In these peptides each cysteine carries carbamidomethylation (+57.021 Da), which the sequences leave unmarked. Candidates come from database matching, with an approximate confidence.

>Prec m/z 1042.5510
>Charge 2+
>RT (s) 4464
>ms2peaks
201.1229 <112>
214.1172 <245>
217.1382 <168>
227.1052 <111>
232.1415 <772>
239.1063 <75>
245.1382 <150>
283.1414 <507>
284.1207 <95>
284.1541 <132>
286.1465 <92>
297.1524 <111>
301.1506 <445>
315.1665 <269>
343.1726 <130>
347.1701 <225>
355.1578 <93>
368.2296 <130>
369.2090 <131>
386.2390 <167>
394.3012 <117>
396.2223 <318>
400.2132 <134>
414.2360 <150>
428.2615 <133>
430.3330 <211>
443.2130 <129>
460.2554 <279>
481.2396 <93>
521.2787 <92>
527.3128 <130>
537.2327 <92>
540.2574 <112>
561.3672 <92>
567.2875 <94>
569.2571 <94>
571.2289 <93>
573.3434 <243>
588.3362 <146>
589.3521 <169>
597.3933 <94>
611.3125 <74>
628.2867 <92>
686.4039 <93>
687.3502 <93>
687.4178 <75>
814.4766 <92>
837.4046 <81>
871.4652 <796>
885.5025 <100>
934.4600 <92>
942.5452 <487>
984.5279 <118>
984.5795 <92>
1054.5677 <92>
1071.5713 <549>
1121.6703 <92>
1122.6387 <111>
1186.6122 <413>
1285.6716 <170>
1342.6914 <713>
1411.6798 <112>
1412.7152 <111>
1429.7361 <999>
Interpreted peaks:
internal-SL	201.1229
b2	214.1172
y2	232.1415
b3-18	283.1414
b3-17	284.1207
b3	301.1506
internal-NSL	315.1665
y3	347.1701
a4	386.2390
b4-18	396.2223
b4	414.2360
y4	460.2554
b5	527.3128
y5	573.3434
y7	814.4766
y8	885.5025
y9	942.5452
y10-17	1054.5677
y10	1071.5713
y11	1186.6122
y12	1285.6716
y13	1342.6914
y14-17	1412.7152
y14	1429.7361
Peptide candidates:
1. VNSLIQSGVDEGAQLLLDGR | 99%
Modified residues: none | Precursor mass error: -1.7 ppm | Explained intensity: 60% | Bond coverage: 16 of 19 | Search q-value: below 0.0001 | Protein match: Methylmalonate-semialdehyde/malonate-semialdehyde dehydrogenase [acylating], mitochondrial (LOC110497902, A0A060WPT0) | Protein's organism: Oncorhynchus mykiss | Measured neutral mass: 2083.087 Da

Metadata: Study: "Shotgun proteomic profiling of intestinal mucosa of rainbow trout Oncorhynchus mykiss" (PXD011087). Sampled organism(s): Oncorhynchus mykiss. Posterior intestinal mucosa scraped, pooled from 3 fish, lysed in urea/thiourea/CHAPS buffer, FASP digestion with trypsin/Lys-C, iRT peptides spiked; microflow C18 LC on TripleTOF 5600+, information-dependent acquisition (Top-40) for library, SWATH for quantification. Sample conditions: material: posterior intestinal mucosa; treatment: Yersinia ruckeri biotype 2 (A7959-11) bath exposure; time: 3 days post exposure; extract: FASP tryptic digest. For digestion, trypsin was used. For these measurements the instrument was TripleTOF 5600.